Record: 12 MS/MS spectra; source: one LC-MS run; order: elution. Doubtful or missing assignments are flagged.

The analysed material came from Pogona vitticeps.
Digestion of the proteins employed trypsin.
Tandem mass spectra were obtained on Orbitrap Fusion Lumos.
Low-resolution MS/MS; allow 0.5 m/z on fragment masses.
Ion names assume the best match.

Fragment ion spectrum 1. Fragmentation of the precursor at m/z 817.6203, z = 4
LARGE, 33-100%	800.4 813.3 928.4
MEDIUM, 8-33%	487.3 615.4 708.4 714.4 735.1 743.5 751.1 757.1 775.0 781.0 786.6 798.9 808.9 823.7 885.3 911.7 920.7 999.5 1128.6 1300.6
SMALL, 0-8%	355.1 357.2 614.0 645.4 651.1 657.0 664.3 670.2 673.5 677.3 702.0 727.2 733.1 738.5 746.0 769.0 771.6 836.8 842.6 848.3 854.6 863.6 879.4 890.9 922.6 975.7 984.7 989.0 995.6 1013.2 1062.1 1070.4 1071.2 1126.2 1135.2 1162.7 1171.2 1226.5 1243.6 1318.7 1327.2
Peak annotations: nothing assigned
ID: no confident match

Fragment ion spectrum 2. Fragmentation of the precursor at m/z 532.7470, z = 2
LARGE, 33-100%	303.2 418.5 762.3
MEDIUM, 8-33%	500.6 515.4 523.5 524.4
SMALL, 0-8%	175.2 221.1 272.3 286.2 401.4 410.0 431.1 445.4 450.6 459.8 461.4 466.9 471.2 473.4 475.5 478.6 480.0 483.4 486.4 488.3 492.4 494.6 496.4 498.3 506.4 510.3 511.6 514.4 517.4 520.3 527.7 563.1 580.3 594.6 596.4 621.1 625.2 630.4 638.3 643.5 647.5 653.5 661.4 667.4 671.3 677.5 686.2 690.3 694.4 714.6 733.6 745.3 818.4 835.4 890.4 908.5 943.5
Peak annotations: y1 +R = 175.2 | y2 +Q = 303.2 | y6 = 835.4 | y6++ = 418.5 | b5 = 647.5 | b6 +D = 762.3 | b7 +Q = 890.4 | b4-H2O = 515.4 | b5-NH3 = 630.4 | b6-NH3 = 745.3 | precursor-H2O++ = 523.5
ID: NDFRNDQR (75%); alternatively something else (25%)

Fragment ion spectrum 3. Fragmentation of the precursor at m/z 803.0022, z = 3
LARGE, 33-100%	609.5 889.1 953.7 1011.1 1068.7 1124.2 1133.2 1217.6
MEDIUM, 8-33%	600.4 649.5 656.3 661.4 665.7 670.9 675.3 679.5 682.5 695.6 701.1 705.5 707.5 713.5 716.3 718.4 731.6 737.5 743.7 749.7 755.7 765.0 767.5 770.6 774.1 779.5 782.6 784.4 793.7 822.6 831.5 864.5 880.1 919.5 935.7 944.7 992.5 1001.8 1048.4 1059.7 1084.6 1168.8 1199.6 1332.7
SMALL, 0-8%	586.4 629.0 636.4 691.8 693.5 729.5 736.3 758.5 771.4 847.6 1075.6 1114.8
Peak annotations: nothing assigned
ID: unidentified

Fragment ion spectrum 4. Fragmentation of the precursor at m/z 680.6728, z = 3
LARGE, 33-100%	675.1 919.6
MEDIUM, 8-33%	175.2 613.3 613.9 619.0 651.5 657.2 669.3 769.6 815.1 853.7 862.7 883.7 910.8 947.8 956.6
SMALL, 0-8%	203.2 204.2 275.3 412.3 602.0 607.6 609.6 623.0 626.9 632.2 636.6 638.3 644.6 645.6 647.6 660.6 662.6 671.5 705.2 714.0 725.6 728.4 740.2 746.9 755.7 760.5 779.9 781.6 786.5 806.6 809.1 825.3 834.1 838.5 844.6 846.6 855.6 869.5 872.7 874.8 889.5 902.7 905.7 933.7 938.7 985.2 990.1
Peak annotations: nothing assigned
ID: no reliable match

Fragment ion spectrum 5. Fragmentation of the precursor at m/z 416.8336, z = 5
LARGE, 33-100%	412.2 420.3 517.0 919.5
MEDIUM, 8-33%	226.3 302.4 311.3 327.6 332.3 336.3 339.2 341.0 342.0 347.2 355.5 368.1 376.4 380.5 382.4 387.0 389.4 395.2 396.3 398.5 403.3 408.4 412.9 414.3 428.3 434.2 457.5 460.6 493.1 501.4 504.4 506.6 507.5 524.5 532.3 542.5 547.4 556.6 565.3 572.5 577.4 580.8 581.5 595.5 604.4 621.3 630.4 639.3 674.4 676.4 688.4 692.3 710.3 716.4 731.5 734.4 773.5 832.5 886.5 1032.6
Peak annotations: nothing assigned
ID: not identified

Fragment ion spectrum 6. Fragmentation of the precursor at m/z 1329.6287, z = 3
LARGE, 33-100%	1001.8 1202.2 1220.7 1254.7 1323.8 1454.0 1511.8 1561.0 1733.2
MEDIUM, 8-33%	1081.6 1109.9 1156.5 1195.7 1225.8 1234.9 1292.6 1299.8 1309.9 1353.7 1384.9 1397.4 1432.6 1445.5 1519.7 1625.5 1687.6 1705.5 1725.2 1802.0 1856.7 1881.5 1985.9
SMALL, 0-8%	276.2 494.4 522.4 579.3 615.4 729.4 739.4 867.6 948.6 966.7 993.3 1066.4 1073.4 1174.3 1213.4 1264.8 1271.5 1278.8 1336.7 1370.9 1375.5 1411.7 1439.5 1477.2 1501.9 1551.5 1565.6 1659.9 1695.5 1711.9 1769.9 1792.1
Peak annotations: y2 +TR = 276.2 | y5 +PLE = 615.4 | y6 +N = 729.4 | y9 +TNE = 1073.4 | y10 +F = 1220.7 | y12 +PD = 1432.6 | y13 +S = 1519.7 | y19++ = 1109.9 | y20++ +E = 1174.3 | y23++ +LTG = 1309.9 | y26++ +NSS = 1454.0 | y28++ +VD = 1561.0 | y31++ +GC(cam)K = 1733.2 | y32++ +H = 1802.0 | b5 = 522.4 | b6 +G = 579.3 | b7 +C(cam) = 739.4 | b8 +K = 867.6 | b10 +VD = 1081.6 | b17 = 1769.9 | b19 +SE = 1985.9 | b22++ +PQT = 1156.5 | b23++ +R = 1234.9 | b33++ = 1792.1 | b34++ +E = 1856.7 | b9-H2O = 948.6 | b23-H2O++ = 1225.8 | a5 = 494.4 | y17++ or y27-H2O+++ = 1001.8 | b11 or y32-H2O+++ = 1195.7 | a12 or y34+++ = 1254.7 | precursor-H2O+++ = 1323.8
ID: IISAHGC(cam)KVDNSSLTGESEPQTRSPDFTNENPLETR (99%)
Modified residues: carbamidomethylation on C7

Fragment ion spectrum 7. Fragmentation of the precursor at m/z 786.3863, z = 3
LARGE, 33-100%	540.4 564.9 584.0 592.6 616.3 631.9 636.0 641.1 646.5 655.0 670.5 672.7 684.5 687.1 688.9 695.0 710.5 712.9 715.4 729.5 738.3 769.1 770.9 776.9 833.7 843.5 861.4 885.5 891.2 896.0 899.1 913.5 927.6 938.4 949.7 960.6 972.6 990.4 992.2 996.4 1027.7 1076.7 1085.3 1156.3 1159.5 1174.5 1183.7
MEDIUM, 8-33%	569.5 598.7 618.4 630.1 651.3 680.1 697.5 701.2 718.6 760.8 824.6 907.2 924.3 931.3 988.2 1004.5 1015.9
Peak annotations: y5 = 616.3 | y6 +V = 715.4 | y8 +VA = 885.5 | y9 +S = 972.6 | y11 +PN = 1183.7 | y11++ = 592.6 | y12++ +S = 636.0 | y19++ = 992.2 | b8 = 861.4 | b9 +E = 990.4 | b11 +PS = 1174.5
ID: MKDDQDGAEPSPNSVAVTNLLR (90%)
Modified residues: none

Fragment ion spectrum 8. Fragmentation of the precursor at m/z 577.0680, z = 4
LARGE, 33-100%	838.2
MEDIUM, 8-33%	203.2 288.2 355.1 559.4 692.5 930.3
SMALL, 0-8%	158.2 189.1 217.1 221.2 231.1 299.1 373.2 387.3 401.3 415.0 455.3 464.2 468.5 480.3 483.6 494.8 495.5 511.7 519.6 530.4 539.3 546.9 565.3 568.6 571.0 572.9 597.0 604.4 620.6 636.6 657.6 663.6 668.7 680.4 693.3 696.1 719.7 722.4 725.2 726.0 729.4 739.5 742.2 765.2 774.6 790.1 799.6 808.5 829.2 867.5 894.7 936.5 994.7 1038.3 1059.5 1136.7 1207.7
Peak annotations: nothing assigned
ID: not identified

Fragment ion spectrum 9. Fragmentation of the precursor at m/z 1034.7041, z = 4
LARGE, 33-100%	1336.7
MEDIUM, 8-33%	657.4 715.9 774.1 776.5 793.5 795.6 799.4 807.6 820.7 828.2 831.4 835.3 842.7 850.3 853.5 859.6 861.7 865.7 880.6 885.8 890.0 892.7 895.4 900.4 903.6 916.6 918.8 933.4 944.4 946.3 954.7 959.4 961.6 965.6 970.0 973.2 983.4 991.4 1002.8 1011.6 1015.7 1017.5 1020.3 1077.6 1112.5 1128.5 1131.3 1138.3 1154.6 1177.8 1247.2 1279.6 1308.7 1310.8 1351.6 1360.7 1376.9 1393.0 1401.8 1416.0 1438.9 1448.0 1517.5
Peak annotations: y5 = 657.4 | y7 +GN = 828.2 | y8 +Y = 991.4 | y9 +Y = 1154.6 | y11 +PG = 1308.7 | y23++ = 1336.7 | y24++ +L = 1393.0 | b8 = 831.4 | b9 +I = 944.4 | b12 +C(cam)SC(cam) = 1351.6
ID: QDSRSGTVIC(cam)SC(cam)LPGYTGPRC(cam)DEC(cam)APGYYGNPWQAR (90%)
Modified residues: carbamidomethylation on C10, carbamidomethylation on C12, carbamidomethylation on C21 and carbamidomethylation on C24

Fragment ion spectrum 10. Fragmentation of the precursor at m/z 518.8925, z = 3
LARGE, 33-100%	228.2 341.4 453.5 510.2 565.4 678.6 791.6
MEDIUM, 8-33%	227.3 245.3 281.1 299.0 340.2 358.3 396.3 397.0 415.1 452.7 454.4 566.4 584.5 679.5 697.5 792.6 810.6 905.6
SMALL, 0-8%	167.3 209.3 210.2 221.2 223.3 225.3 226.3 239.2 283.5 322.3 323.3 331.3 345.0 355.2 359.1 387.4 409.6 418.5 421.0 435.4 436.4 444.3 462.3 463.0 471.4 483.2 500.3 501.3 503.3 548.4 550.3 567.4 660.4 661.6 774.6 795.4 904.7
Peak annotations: nothing assigned
ID: no reliable match

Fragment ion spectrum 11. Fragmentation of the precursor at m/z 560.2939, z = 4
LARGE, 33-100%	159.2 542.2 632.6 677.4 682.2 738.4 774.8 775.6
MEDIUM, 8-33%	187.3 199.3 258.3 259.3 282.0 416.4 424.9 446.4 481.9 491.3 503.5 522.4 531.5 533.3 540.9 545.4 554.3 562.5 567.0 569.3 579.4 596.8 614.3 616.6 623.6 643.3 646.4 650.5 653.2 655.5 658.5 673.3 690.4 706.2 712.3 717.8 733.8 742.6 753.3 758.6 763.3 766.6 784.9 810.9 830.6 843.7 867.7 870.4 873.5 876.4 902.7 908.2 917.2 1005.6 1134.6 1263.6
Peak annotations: nothing assigned
ID: unidentified

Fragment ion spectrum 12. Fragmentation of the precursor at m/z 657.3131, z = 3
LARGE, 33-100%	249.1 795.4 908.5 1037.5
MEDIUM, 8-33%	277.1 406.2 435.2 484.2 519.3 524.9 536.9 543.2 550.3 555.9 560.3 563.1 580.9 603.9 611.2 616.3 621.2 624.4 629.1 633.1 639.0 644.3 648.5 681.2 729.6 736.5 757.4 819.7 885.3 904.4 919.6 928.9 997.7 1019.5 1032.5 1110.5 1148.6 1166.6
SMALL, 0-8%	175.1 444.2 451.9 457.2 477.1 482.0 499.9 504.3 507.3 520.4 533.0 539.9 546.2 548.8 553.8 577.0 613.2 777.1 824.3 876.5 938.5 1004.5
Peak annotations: nothing assigned
ID: unknown